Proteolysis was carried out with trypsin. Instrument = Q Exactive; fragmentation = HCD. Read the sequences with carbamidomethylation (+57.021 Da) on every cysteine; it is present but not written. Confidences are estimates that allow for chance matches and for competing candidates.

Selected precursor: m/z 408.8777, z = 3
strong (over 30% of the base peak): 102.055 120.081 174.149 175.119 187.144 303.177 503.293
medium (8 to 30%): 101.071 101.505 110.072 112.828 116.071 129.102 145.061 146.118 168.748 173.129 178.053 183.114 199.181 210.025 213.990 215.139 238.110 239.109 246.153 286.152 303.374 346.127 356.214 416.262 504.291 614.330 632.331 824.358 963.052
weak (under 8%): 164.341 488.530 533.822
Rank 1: TISGSFESLQR
Probability correct: 99%
Modified residues: none; Calculated monoisotopic mass: 1223.6146 Da; Explained intensity: 59%; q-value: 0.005; Measured neutral mass: 1223.611 Da; Residues whose order the peaks leave open: T1-I2, S3-F6
Fragment ions:
ion	m/z
Imm-Q	101.071
Imm-E	102.055
Imm-F	120.081
int SG	145.061
y1	175.119
a2	187.144
b2	215.139
y2-17	286.152
y2	303.177
y3	416.262
y4	503.293
y5-18	614.330
y5	632.331